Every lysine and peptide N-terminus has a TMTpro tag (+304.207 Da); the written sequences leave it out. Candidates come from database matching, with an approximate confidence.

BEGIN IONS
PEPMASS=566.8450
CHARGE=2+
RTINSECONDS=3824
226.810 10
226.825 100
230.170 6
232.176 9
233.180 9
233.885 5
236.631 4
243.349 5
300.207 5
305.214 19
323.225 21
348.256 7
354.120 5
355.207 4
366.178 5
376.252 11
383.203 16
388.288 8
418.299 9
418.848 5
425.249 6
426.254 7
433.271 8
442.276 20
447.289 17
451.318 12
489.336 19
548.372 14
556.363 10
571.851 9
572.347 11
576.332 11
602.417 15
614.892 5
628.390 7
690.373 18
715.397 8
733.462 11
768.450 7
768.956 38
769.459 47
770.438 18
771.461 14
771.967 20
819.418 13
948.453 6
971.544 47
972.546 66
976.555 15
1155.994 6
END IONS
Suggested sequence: LALMPQR - 85%
Precursor mass error: -0.4 ppm; Matched intensity: 13%; Cleavages seen: 4 of 6
Peak identities:
y6	715.40
b1	418.30
b2	489.34
b3	602.42
b4	733.46
y3-NH3	383.20
intact tag	305.21

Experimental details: The digesting enzyme was trypsin. The spectra were recorded on Orbitrap Fusion Lumos.